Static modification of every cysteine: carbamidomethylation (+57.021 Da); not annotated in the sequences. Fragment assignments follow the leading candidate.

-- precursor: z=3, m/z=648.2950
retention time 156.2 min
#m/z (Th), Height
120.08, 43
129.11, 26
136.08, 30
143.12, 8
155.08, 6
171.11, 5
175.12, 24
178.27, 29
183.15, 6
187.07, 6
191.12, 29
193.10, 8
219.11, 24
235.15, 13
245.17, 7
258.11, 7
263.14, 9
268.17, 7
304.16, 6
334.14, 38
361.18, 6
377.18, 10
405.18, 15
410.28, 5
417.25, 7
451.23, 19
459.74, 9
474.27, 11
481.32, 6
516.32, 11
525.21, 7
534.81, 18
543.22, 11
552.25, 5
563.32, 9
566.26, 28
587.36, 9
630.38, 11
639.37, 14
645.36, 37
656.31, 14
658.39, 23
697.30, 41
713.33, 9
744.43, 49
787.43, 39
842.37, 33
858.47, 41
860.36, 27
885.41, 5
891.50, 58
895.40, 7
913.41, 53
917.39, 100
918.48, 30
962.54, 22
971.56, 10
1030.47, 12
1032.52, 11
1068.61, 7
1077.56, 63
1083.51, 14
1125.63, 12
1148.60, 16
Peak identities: imm. F at 120.08 | imm. Y at 136.08 | y1 at 175.12 | int GEA at 258.11 | y2 at 304.16 | y3 at 451.23 | b4-H2O at 525.21 | b4 at 543.22 | y4 at 566.26 | b5 at 656.31 | y5 at 697.30 | b6 at 713.33 | b7 at 842.37 | y6 at 860.36 | a8 at 885.41 | b8-H2O at 895.40 | b8 at 913.41 | y7 at 917.39 | y8 at 1030.47 | b10 at 1083.51
Putative peptide: EHFEIGEALGYMDFER [0.99]
Precursor error: +3.3 ppm
Intensity explained: 38%
Backbone bonds with an ion: 12 of 15
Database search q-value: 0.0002
Neutral mass: 1941.863 Da
Stretches of unproven order: E1-E4
Probable second peptide in the scan: GLGPLAEAILADR (2+), giving b2 at 171.11 | y3 at 361.18 | y4 at 474.27 | y5 at 587.36 | y6 at 658.39 | y7 at 787.43 | y8 at 858.47 | y9 at 971.56 | y10 at 1068.61 | y11 at 1125.63

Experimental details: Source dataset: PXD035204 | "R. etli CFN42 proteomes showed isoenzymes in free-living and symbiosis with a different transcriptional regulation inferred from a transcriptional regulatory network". organism=Rhizobium etli CFN 42. The sample: strain: CFN42; material: bacteroids from root nodules; setting: symbiosis with Phaseolus vulgaris; time: 18 days post-inoculation. Protease for the digest: trypsin. Run on LTQ, fragmented with HCD.